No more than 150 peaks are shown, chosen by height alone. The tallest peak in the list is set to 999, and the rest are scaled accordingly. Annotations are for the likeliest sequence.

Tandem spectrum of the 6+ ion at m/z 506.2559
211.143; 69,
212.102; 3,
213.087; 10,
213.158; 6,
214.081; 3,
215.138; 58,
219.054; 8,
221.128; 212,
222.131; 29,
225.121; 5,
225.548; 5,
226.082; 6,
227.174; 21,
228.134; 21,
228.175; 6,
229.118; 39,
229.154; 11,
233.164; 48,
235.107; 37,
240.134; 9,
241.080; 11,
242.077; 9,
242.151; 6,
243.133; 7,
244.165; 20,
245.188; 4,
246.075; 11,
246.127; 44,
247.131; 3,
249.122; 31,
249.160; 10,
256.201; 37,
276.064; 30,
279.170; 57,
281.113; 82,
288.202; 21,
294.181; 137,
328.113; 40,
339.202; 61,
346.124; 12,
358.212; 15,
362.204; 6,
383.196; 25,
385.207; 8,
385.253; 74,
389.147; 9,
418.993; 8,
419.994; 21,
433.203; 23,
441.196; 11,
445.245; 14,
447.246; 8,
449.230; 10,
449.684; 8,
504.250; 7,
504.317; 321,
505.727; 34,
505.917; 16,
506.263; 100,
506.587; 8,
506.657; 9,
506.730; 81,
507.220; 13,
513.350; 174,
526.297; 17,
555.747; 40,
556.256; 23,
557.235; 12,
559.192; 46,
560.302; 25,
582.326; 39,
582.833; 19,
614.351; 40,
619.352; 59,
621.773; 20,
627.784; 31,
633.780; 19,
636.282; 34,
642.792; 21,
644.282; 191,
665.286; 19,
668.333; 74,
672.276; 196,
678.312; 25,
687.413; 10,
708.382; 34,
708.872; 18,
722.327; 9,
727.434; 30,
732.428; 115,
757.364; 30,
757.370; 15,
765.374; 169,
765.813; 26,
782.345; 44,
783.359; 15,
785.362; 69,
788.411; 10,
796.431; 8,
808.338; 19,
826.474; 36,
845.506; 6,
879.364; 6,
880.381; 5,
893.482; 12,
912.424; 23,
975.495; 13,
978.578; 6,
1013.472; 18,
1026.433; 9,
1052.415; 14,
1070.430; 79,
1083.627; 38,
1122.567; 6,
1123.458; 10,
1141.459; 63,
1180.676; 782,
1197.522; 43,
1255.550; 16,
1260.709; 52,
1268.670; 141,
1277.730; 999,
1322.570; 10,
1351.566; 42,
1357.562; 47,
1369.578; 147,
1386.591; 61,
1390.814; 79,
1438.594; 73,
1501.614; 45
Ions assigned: y11 at 1277.730; y10 at 1180.676; y4 at 513.350; b14 at 1369.578; p⁶⁺ at 506.263; y12 at 1390.814; b11 at 1070.430; y3 at 385.253; internal PTRPTD at 668.333; internal LP at 211.143; b12 at 1141.459; internal TL at 215.138; b14-H2O at 1351.566; y10-NH3²⁺ at 582.326; internal LD at 229.118; y9 at 1083.627; y7 at 826.474; internal DC[Carbamidomethyl] at 276.064; internal LL at 227.174; y2 at 288.202; y10-NH3²⁺ M+1 at 582.833; b11-H2O at 1052.415; b12-H2O at 1123.458; internal LDC[Carbamidomethyl] at 389.147; internal LE at 243.133; internal LL M+1 at 228.175; internal LE-H2O at 225.121
Candidates, best first:
  DGSASGTTLLEALDC[Carbamidomethyl]ILPPTRPTDKPLR + a calcium ion in place of two protons (+37.947 Da) (site open) [tentative, 40%]

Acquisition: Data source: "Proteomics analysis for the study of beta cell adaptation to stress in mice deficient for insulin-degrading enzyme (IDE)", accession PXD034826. Sample organism: Mus musculus. Proteins were proteolysed with trypsin. Acquisition was done on timsTOF. Peaks come from MaxQuant's processed lists, in which most multiply charged fragments are given as 1+.